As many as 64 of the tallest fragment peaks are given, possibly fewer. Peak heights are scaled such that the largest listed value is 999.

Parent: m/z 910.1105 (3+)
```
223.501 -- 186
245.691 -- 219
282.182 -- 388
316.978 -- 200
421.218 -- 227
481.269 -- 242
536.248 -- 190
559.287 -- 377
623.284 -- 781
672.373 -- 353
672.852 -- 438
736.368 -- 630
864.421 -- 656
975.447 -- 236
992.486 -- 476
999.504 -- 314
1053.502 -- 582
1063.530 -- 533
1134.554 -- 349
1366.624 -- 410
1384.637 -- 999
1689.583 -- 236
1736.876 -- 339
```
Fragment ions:
mz,ion
282.182,internal-PLA
421.218,y3
536.248,y4
559.287,y5-CH4SO
623.284,y5
672.373,y6-CH4SO
672.852,y12++
736.368,y6
864.421,y7
975.447,y8-NH3
992.486,y8
1053.502,b10
1063.530,y9
1134.554,y10
1366.624,b13-H2O
1384.637,b13
1736.876,b17
Match: SGVDTELVHDPSFPLAAQQLSDVM[Oxidation]R (confidence 0.90)
PTMs: oxidation on M24
Chemical formula: C117H186N32O41S
Mass error: -2.8 ppm
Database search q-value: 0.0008
Organism: Ramazzottius varieornatus
Measured neutral mass: 2727.310 Da
Order not shown by the fragments: S1-D10, P11-F13, P14-L15, V23-R25

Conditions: Organisms in this study: Ramazzottius varieornatus and Hypsibius exemplaris. Two tardigrade species with different desiccation tolerance were compared by proteomics of their isolated storage cells, aiming to identify protein differences that could explain the tolerance disparity. Storage cells were isolated from starved adult animals of each species. Recorded for this sample: material: storage cells; treatment: starved 48 h. Cleavage enzyme: trypsin. Instrument = Orbitrap Exploris 480; fragmentation = HCD.